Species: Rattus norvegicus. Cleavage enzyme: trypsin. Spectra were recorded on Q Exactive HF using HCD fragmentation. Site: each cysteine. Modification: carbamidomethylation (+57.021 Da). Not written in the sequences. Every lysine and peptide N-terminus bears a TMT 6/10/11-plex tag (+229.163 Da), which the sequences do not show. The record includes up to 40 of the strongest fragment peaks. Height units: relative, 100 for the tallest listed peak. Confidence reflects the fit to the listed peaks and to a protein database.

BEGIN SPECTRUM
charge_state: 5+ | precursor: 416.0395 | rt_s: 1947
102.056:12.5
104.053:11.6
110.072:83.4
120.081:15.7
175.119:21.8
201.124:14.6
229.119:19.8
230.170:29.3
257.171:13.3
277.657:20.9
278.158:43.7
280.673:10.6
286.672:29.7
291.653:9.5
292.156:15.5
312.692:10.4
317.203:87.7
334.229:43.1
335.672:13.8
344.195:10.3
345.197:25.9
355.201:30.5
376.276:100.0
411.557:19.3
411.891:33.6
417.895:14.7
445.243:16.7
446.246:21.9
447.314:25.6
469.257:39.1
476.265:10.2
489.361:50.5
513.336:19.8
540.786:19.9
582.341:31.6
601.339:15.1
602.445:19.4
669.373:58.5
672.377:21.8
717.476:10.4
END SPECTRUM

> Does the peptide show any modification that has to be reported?
No.

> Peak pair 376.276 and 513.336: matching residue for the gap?
The gap comes to 137.060. The residue that fits is histidine (H), residue mass 137.059.

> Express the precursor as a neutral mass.
2075.161 Da, obtained as 5 × (m/z − 1.00728).

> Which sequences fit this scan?
RADHLEELLEQHK
Estimated probability: 0.99

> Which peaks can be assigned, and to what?
102.056 = imm. E, 110.072 = imm. H, 230.170 = cleaved tag, 257.171 = y2++, 278.158 = b3-NH3++, 286.672 = b3++, 355.201 = b4++, 376.276 = y1, 476.265 = b6++, 513.336 = y2, 540.786 = b7++

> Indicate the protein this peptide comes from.
5-azacytidine induced gene 1 (Predicted), isoform CRA_a (Cep131, A6HLA8), residues 1050 to 1062.

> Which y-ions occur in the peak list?
y1 and y2.

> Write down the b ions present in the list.
b3, b4, b6 and b7.

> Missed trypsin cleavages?
Missed cleavage count: 1; located after R1.